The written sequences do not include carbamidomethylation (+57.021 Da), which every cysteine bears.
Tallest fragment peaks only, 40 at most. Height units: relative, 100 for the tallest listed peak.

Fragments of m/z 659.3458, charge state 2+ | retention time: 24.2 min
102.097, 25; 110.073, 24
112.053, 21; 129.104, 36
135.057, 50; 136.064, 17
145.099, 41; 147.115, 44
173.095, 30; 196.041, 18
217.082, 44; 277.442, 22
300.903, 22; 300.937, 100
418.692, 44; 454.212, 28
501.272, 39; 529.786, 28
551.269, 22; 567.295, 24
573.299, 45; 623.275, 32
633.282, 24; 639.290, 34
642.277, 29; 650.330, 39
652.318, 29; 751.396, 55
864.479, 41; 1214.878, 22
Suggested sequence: TASGHLVTSTSEK
ID confidence: 99%
Calculated monoisotopic mass: 1316.6572 Da; Precursor mass error: +15.0 ppm
Interpreted peaks:
751.396 y_7
573.299 y_11²⁺
147.115 y_1
864.479 y_8
145.099 a_2
501.272 y_9²⁺
650.330 parent-H2O²⁺
129.104 y_1-H2O
173.095 b_2
652.318 y_6
529.786 y_10²⁺
454.212 b_5
110.073 immonium H
567.295 b_6
551.269 y_5

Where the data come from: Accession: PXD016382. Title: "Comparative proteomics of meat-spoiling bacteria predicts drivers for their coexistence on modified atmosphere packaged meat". The sample: material: bacterial cells; medium: meat simulation medium; time: exponential growth phase. Digestion was done with trypsin. Instrument = Q Exactive HF-X; fragmentation = HCD.